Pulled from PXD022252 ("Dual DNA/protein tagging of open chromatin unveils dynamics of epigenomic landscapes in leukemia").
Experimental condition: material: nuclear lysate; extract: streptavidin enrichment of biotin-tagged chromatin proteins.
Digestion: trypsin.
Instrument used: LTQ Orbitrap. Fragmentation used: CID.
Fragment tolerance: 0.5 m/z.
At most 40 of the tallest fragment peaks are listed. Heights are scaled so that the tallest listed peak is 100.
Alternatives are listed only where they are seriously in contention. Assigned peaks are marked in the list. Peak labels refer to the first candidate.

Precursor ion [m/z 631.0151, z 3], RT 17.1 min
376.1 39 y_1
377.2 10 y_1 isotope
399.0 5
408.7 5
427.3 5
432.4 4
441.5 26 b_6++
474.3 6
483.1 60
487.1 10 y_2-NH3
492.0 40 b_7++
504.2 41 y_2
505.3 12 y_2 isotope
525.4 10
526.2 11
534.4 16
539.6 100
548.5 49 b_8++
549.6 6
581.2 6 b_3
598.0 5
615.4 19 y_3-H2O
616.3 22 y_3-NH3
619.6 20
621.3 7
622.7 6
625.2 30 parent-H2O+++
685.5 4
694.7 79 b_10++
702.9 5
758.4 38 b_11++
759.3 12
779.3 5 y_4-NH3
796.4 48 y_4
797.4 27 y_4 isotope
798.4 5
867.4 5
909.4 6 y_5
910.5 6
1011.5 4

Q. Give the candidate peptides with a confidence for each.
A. [+229.1629]-ITHNGETLYEQK[+229.1629] [99%]

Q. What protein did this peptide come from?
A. Zinc finger protein 121 (ZNF121, P58317), residues 108 to 119.

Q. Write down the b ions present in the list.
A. b3, b6, b7, b8, b10 and b11.